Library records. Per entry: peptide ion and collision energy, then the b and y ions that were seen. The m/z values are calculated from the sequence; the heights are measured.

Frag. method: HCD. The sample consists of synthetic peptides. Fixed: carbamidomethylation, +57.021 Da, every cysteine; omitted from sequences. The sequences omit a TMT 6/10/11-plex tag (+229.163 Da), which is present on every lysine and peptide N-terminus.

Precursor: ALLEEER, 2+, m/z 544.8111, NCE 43
175.12 (999) "y1";
301.21 (539) "b1";
304.16 (709) "y2";
414.29 (490) "b2";
433.20 (120) "y3";
527.38 (270) "b3";
562.25 (30) "y4";
656.42 (250) "b4";
675.33 (50) "y5";
785.46 (100) "b5";
788.41 (50) "y6"

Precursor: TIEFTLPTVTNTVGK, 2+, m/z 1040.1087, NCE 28
331.22 (230) "b1";
376.28 (310) "y1";
433.30 (370) "y2";
444.30 (190) "b2";
532.37 (140) "y3";
573.34 (380) "b3";
633.41 (130) "y4";
720.41 (300) "b4";
747.46 (130) "y5";
821.46 (599) "b5";
848.50 (240) "y6";
934.54 (669) "b6";
947.57 (110) "y7";
1048.62 (50) "y8";
1132.65 (70) "b8";
1145.67 (999) "y9";
1231.71 (80) "b9";
1258.76 (180) "y10";
1332.76 (30) "b10";
1359.80 (140) "y11";
1446.80 (30) "b11";
1506.87 (120) "y12";
1547.85 (30) "b12";
1635.92 (90) "y13";
1646.92 (20) "b13";
1749.00 (60) "y14"

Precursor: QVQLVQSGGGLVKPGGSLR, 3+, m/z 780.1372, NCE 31
358.23 (500) "b1";
585.36 (500) "b3";
586.33 (999) "y6";
698.44 (500) "b4";
797.51 (500) "b5";
877.04 (999) "b13++";
877.53 (999) "y16++";
991.09 (500) "y18++"

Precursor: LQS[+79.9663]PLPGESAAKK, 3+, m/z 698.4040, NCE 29
343.25 (180) "b1";
367.27 (30) "y2++";
376.28 (100) "y1";
402.79 (50) "y3++";
438.31 (60) "y4++";
471.31 (130) "b2";
481.82 (180) "y5++";
546.34 (30) "y6++";
574.86 (20) "y7++";
623.38 (999) "y8++";
638.31 (10) "b3";
679.92 (70) "y9++";
728.45 (919) "y10++";
733.53 (40) "y2";
804.57 (30) "y3";
811.95 (10) "y11++";
848.45 (100) "b5";
859.47 (20) "b12++";
875.61 (10) "y4";
962.64 (20) "y5";
1091.68 (10) "y6";
1148.70 (10) "y7";
1245.76 (60) "y8"

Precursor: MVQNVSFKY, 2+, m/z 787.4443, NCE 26
361.21 (390) "b1";
460.28 (330) "b2";
539.34 (170) "y2";
588.34 (200) "b3";
686.41 (120) "y3";
696.91 (999) "b8++";
702.38 (230) "b4";
773.44 (619) "y4";
801.45 (330) "b5";
872.51 (200) "y5";
888.48 (200) "b6";
986.55 (320) "y6";
1035.55 (100) "b7";
1114.61 (480) "y7";
1213.68 (370) "y8"

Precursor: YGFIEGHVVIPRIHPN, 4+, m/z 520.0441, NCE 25
133.06 (20) "y1";
230.11 (500) "y2";
394.57 (40) "y10+++";
413.58 (90) "y11+++";
450.26 (30) "b2";
456.59 (60) "y12+++";
473.29 (50) "y8++";
494.28 (20) "y13+++";
517.27 (140) "b7++";
522.82 (60) "y9++";
566.80 (80) "b8++";
571.00 (10) "b13+++";
591.35 (60) "y10++";
597.32 (190) "b3";
616.69 (999) "b14+++";
619.86 (130) "y11++";
672.88 (10) "b10++";
684.38 (130) "y12++";
710.41 (80) "b4";
733.41 (20) "y6";
740.92 (10) "y13++";
839.45 (50) "b5";
846.49 (10) "y7";
896.47 (30) "b6"